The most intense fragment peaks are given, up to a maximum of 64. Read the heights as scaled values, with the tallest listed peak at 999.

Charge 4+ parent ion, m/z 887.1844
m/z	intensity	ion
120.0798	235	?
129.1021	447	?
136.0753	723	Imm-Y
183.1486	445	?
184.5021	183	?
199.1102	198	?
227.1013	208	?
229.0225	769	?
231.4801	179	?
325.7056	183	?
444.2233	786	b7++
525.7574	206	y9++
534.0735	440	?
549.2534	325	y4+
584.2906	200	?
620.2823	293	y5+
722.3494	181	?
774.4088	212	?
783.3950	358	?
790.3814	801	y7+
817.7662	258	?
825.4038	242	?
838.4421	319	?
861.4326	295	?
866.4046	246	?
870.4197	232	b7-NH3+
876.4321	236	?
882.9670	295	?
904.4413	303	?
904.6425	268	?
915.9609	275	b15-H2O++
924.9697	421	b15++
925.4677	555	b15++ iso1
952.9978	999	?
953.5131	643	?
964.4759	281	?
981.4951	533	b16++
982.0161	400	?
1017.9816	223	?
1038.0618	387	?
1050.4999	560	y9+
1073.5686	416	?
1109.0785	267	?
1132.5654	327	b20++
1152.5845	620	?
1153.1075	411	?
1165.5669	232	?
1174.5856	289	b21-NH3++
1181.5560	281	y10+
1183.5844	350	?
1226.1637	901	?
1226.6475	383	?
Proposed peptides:
1) KC(+57.02)DVDIRK(+57.02)DLYANTVLSGGTTMYPGIADRMQ (confidence 0.10)
2) KC(+57.02)DVD(+57.02)IRKDLYANTVLSGGTTMYPGIADRMQ (confidence 0.10)
3) KC(+57.02)DVDIRKD(+57.02)LYANTVLSGGTTMYPGIADRMQ (confidence 0.10)
4) KC(+57.02)D(+57.02)VDIRKDLYANTVLSGGTTMYPGIADRMQ (confidence 0.10)
5) anything else (confidence 0.60)
Localization is not certain.
Observed mass: 3544.708 Da

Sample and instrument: The sample was sourced from Homo sapiens. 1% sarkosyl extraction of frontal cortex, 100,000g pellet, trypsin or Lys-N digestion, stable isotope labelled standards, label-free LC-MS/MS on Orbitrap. The sample: material: frontal cortex; clinical group: Alzheimer's disease. Digestion: Lys-N. Instrument used: Orbitrap Eclipse. Fragmentation used: HCD.